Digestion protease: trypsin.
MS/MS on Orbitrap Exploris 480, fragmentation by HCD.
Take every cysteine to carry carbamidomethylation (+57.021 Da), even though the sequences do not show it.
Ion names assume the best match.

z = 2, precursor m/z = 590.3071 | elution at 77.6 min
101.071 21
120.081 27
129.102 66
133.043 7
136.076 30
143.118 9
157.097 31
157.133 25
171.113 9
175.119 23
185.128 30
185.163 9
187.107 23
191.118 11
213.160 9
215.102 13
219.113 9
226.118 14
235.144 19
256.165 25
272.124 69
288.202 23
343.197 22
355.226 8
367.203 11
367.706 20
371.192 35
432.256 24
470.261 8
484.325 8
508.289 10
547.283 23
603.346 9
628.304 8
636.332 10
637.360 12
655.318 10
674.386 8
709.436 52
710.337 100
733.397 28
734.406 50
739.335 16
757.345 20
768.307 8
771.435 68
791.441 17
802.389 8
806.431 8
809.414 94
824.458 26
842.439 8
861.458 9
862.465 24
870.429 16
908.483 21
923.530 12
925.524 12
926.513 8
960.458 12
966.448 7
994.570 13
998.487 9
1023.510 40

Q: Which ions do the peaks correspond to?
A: y1 175.119; y4 432.256; y5 547.283; y7 809.414; y8 908.483; y9 1023.510; b2 157.097; b3 272.124; b4 371.192; b5 470.261; a2 129.102; a4 343.197; imm Y 136.076

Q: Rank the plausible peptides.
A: GVDVVYDSIGR, probability 0.99
Another precursor seems to contribute: ALAVDPQPVLR [z=2] - b2 185.128; b3 256.165; y2 288.202; y4 484.325; y6 709.436; y7 824.458; y8 923.530; y9 994.570